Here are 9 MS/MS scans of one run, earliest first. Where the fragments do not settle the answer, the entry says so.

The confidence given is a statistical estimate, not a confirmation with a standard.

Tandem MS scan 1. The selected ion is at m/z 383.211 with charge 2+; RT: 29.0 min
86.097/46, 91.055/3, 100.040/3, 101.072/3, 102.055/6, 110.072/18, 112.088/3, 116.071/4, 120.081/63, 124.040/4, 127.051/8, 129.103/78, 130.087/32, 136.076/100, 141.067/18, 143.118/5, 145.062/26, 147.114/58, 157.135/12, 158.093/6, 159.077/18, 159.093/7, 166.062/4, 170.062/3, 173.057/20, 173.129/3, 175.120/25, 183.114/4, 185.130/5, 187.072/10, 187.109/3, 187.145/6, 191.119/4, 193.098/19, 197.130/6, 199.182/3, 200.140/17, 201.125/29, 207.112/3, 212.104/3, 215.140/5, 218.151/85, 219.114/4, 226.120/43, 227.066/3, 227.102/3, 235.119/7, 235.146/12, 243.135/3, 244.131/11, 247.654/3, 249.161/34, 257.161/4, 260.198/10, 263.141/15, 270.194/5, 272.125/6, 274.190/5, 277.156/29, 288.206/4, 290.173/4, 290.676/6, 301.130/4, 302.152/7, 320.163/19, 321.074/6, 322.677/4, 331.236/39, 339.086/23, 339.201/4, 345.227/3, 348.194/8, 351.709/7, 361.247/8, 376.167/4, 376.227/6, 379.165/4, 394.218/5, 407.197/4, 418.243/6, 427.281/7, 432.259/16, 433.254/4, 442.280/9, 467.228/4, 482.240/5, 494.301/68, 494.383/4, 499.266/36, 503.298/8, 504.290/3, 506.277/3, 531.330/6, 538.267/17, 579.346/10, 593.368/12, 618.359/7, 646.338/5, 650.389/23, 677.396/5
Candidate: DGVAYLK
Confidence: 0.85
Competing matches: something unlisted - 0.15
Intensity explained: 36%; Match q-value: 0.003
Annotated peaks:
86.097  L/I immonium
129.103  y(1)-18
130.087  y(1)-17
136.076  Y immonium
145.062  a(2)
147.114  y(1)
173.057  b(2)
244.131  a(3)
247.654  y(4)^2
260.198  y(2)
272.125  b(3)
348.194  int AYL
494.301  y(4)
593.368  y(5)
650.389  y(6)
Looks chimeric with: RLNDFASAVR (3+, m/z 383.54): y(1) 175.120, b(2) 270.194, y(2) 274.190, y(3) 345.227, y(4) 432.259, b(4) 499.266, y(5) 503.298, b(5) 646.338

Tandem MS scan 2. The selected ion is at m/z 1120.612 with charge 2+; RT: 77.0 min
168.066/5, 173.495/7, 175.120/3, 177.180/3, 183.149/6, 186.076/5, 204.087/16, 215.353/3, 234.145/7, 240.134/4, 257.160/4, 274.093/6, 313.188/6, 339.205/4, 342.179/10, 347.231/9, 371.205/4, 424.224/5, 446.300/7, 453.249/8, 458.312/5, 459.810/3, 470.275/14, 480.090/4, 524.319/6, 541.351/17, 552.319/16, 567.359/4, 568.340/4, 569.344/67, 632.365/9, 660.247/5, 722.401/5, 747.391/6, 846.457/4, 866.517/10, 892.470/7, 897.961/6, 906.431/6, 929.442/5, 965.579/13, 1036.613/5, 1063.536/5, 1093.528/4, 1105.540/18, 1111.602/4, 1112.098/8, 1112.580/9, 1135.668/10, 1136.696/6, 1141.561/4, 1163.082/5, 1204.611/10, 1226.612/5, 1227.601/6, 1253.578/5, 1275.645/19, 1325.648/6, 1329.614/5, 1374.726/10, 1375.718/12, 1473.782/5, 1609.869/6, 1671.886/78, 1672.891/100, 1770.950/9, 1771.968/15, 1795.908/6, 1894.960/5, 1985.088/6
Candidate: KQNVVPTVVAVGSDVDADVLSK
Confidence: 0.99
Intensity explained: 73%; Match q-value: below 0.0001
Annotated peaks:
234.145  y(2)
240.134  b(2)-17
257.160  b(2)
313.188  int NVV
342.179  int QNV
347.231  y(3)
371.205  b(3)
446.300  y(4)
453.249  b(4)-17
470.275  b(4)
541.351  a(5)
552.319  b(5)-17
568.340  b(11)^2
569.344  b(5)
632.365  y(6)
747.391  y(7)
846.457  y(8)
866.517  b(8)
897.961  b(18)^2
965.579  b(9)
1036.613  b(10)
1105.540  y(11)
1111.602  p-18^2
1112.098  p-17^2
1135.668  b(11)
1204.611  y(12)
1275.645  y(13)
1374.726  y(14)
1375.718  y(14) isotope
1473.782  y(15)
1671.886  y(17)
1672.891  y(17) isotope
1770.950  y(18)
1771.968  y(18) isotope

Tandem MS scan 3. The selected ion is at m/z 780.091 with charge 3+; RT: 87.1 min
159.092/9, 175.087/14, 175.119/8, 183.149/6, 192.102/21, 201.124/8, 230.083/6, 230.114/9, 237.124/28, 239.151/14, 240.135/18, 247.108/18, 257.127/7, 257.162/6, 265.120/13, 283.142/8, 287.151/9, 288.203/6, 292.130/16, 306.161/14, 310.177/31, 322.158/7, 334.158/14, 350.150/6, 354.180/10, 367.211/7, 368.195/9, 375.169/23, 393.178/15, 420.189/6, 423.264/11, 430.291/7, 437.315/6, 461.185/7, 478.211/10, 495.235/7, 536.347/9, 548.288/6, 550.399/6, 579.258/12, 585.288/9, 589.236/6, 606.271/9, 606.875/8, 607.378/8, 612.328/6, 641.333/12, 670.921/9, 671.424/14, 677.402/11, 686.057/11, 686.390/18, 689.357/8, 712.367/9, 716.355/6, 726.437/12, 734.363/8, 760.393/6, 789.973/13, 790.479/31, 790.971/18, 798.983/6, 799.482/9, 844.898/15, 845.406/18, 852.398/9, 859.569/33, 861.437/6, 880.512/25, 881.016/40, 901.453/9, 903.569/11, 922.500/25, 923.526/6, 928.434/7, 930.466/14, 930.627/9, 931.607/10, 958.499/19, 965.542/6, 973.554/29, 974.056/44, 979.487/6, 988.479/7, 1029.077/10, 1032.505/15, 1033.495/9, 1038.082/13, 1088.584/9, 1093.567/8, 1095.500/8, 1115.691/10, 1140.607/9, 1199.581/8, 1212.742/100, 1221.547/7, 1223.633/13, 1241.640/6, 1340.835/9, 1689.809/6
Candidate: YTQWYQQKPGQAPLLLIYK
Confidence: 0.99
Intensity explained: 48%; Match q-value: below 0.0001
Annotated peaks:
159.092  W immonium
237.124  a(2)
247.108  b(2)-18
257.127  int GQA
265.120  b(2)
283.142  int PGQ
310.177  y(2)
354.180  int PGQA
375.169  b(3)-18
393.178  b(3)
420.189  int YQQ
423.264  y(3)
430.291  y(7)^2
437.315  int PLLL
478.211  int QWY
536.347  y(4)
548.288  int YQQK
550.399  int PLLLI
579.258  b(4)
606.271  int QWYQ
606.875  y(11)^2
607.378  y(11)^2 isotope
670.921  y(12)^2
671.424  y(12)^2 isotope
726.437  y(13)-17^2
798.983  y(14)^2
799.482  y(14)^2 isotope
859.569  y(7)
880.512  y(15)^2
881.016  y(15)^2 isotope
973.554  y(16)^2
974.056  y(16)^2 isotope
1029.077  y(17)-17^2
1115.691  y(10)
1212.742  y(11)
1340.835  y(12)

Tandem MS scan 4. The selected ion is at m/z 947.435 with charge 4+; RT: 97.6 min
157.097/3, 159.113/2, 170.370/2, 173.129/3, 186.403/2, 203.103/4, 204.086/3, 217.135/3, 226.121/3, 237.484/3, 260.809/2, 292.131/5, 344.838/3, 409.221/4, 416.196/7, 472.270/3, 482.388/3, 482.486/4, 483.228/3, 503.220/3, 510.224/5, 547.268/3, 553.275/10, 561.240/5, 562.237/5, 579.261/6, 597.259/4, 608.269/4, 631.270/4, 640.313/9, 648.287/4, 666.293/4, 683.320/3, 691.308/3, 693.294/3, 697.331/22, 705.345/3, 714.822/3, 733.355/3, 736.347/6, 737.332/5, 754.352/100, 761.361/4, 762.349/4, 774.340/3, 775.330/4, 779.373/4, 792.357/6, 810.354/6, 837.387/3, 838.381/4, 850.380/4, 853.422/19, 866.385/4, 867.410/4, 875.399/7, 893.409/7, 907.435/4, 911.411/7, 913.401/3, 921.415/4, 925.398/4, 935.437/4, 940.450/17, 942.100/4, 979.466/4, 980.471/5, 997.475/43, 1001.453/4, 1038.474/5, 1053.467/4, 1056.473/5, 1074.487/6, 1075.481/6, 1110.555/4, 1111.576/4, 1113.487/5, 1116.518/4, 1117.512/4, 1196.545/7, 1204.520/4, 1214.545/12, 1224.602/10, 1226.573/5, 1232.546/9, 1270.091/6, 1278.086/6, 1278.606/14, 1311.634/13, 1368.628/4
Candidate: TTSGYSGGVTYGTPGFNYSLSSYQSGGLGSVGGSGSFSR
Confidence: 0.90
Intensity explained: 65%; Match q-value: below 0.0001
Annotated peaks:
157.097  int GV
203.103  b(2)
292.131  int YQ
409.221  y(3)
416.196  int PGFN
510.224  b(5)
547.268  y(12)-17^2
553.275  y(5)
579.261  int PGFNY
597.259  b(6)
640.313  y(6)
666.293  int PGFNYS
693.294  b(8)-18
697.331  y(7)
736.347  y(8)-18
737.332  y(8)-17
754.352  y(8)
792.357  b(9)-18
810.354  b(9)
853.422  y(9)
893.409  b(10)-18
911.411  b(10)
940.450  y(10)
979.466  y(11)-18
980.471  y(21)-17^2
997.475  y(11)
1056.473  b(11)-18
1074.487  b(11)
1110.555  y(12)
1113.487  b(12)-18
1214.545  b(13)-18
1224.602  y(14)
1232.546  b(13)
1278.086  y(26)^2
1311.634  y(15)
1368.628  b(15)-18

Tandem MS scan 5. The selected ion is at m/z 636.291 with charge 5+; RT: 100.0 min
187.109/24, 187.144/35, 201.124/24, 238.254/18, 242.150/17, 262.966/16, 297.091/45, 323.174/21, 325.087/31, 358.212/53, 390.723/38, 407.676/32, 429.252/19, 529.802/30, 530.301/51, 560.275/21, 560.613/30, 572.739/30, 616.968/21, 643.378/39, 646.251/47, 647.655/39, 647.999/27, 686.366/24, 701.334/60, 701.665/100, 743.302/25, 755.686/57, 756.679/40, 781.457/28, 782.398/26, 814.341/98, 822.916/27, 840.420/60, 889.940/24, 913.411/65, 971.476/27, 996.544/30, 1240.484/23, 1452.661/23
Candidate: APHETYDVYC[Carboxymethyl]YVDHLDGDVFHITAPNK
Confidence: 0.90
Intensity explained: 57%; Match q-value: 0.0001
Annotated peaks:
297.091  int YC[Carboxymethyl]-28
325.087  int YC[Carboxymethyl]
358.212  y(3)
390.723  y(7)^2
407.676  b(7)^2
429.252  y(4)
530.301  y(5)
560.275  y(15)^3
560.613  y(15)^3 isotope
643.378  y(6)
647.655  y(17)^3
701.334  y(18)^3
701.665  y(18)^3 isotope
743.302  int PHETYD
755.686  y(19)^3
782.398  y(14)^2
814.341  b(7)
913.411  b(8)

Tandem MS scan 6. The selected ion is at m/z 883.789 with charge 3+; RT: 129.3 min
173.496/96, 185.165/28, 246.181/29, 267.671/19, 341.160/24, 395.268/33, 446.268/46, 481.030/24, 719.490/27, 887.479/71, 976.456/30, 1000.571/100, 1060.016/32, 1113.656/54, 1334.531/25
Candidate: LVSLETSC[Carboxymethyl]TPSTTSAILDNLVAEVK
Confidence: 0.60
Competing matches: something unlisted - 0.40
Annotated peaks:
185.165  a(2)
246.181  y(2)
395.268  b(4)-18
446.268  y(4)
887.479  y(8)
1000.571  y(9)
1113.656  y(10)

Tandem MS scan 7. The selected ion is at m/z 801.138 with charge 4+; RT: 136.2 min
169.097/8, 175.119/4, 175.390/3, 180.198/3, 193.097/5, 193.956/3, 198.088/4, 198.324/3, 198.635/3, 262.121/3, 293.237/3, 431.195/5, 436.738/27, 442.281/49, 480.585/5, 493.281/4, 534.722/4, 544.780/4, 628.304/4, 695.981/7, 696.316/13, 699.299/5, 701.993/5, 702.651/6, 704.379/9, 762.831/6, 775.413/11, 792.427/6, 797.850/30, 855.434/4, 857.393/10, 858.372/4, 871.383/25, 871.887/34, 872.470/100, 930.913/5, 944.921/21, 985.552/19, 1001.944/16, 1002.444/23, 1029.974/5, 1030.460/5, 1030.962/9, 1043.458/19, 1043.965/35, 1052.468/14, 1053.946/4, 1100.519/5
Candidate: GYLEDEHAAAHAEEAFFNTILPAFDPAVR
Confidence: 0.90
Intensity explained: 77%; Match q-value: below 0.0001
Annotated peaks:
169.097  int PA
175.119  y(1)
193.097  a(2)
262.121  int FN
431.195  int PAFD
436.738  y(8)^2
442.281  y(4)
493.281  y(9)^2
704.379  y(6)
775.413  y(7)
797.850  b(15)^2
871.383  b(16)^2
871.887  b(16)^2 isotope
872.470  y(8)
944.921  b(17)^2
985.552  y(9)
1001.944  b(18)^2
1002.444  b(18)^2 isotope
1043.458  b(19)-18^2
1043.965  b(19)-18^2 isotope
1052.468  b(19)^2

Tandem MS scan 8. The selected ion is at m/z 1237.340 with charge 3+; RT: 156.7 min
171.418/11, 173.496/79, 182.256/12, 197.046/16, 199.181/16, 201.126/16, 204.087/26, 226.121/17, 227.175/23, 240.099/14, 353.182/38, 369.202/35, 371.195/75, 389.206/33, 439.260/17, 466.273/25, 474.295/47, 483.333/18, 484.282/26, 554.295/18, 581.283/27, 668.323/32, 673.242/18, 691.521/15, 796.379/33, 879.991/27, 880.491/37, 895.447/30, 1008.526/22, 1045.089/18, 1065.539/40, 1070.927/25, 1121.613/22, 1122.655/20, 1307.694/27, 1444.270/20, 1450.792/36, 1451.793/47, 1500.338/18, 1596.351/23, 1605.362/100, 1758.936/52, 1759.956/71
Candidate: LSSTIPLLNDIVDLQITDPQLLELGLVQSPDGHR
Confidence: 0.90
Intensity explained: 50%; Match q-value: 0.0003
Annotated peaks:
199.181  int LL-28
201.126  b(2)
226.121  int PQ
227.175  int LL
369.202  y(3)
371.195  b(4)-18
389.206  b(4)
484.282  b(5)-18
581.283  y(5)
668.323  y(6)
796.379  y(7)
879.991  y(16)^2
880.491  y(16)^2 isotope
895.447  y(8)
1008.526  y(9)
1065.539  y(10)
1307.694  y(12)
1596.351  y(29)-17^2
1758.936  y(16)
1759.956  b(33)-17^2

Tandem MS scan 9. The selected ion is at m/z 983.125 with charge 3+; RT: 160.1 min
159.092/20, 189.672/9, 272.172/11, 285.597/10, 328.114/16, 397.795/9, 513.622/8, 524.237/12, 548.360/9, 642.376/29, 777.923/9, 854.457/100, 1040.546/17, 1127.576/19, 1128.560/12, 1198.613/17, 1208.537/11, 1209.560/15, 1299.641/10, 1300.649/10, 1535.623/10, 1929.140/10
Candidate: LLDDGFGMDPFPDDLTASWPDWALPR
Confidence: 0.90
Intensity explained: 73%; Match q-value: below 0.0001
Annotated peaks:
159.092  W immonium
272.172  y(2)
328.114  int PDD
642.376  y(5)
854.457  y(7)
1040.546  y(8)
1127.576  y(9)
1198.613  y(10)
1208.537  b(11)
1299.641  y(11)
1300.649  y(11) isotope
1535.623  b(14)

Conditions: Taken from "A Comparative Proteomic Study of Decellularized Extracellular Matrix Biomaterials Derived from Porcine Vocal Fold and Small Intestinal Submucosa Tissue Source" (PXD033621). The sample is from Sus scrofa. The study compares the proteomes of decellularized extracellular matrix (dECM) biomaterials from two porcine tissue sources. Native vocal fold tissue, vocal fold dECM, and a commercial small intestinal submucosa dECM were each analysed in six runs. Sample conditions: material: vocal fold; treatment: decellularized. The enzyme used for digestion was trypsin. Instrument | Orbitrap Fusion.